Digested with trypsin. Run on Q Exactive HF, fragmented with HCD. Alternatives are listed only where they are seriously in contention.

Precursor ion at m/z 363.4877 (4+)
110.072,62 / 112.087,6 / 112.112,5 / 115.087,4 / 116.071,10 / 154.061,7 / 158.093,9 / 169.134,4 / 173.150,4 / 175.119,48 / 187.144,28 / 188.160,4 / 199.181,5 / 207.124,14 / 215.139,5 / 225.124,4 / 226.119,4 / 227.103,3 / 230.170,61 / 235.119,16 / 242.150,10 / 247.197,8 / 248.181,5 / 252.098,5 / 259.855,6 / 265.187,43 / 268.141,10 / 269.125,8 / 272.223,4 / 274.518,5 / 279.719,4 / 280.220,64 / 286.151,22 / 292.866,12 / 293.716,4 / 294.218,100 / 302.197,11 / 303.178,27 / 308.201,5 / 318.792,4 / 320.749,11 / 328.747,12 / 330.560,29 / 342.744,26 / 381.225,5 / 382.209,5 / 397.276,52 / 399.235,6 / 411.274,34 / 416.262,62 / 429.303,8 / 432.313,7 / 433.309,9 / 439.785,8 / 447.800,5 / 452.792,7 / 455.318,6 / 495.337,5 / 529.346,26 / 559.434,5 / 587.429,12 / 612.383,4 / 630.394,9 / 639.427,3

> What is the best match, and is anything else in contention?
(tmt)-K(tmt)PHTLLQR, high, 99%

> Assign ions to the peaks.
175.119: y1, 303.178: y2, 416.262: y3, 529.346: y4, 630.394: y5, 587.429: b1, 294.218: b1(2+), 342.744: b2(2+), 411.274: b3(2+), 274.518: b3(3+), 308.201: b4(3+), 158.093: y1-NH3, 286.151: y2-NH3, 399.235: y3-NH3, 612.383: y5-H2O, 452.792: b4-H2O(2+), 559.434: a1, 187.144: int. TL-CO, 207.124: int. PH-CO, 215.139: int. TL, 235.119: int. PH, 242.150: int. LQ, 110.072: immonium H, 112.087: immonium R-NH3, 230.170: tag ion

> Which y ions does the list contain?
y1, y2, y3, y4 and y5.

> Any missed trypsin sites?
No missed sites.

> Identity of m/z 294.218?
That's b1(2+) at m/z 294.218, in other words the first residue (K), charge 2+.